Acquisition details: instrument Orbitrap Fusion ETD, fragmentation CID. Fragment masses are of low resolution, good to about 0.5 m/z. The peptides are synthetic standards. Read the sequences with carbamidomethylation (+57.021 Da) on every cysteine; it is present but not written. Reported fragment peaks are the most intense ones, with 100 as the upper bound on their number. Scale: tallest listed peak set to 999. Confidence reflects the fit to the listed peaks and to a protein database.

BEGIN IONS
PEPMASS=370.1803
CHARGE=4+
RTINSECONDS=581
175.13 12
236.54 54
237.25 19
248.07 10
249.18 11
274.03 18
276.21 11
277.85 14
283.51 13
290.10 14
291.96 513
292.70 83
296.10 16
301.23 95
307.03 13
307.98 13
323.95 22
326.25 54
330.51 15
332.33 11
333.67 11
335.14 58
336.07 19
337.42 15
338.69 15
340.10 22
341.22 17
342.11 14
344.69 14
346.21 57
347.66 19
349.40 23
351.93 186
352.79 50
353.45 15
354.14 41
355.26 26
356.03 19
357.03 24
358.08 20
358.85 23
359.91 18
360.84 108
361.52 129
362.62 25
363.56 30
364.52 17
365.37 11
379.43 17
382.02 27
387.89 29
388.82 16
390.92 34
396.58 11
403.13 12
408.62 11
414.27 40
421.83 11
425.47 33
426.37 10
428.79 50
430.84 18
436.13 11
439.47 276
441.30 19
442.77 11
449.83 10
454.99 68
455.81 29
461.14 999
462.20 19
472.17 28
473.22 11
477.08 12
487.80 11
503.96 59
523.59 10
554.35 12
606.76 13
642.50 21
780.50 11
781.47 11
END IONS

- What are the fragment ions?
  472.17	y3 +HCR
301.23	y4++ +E
414.27	y6++ +PE
642.50	y11++
461.14	y12+++ +P
326.25	b7++
439.47	b9++ +PE
503.96	b10++ +E
473.22	y3 13C

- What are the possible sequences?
  PPASRAAPEEHCR
ID confidence: 0.99
Other possibilities: none in contention

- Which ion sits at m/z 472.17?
  The ion y3 gives the peak at m/z 472.17; it corresponds to the last 3 residues (HCR), charge 1+.

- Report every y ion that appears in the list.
  y3, y4, y6, y11 and y12.

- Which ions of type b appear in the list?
  b7, b9 and b10.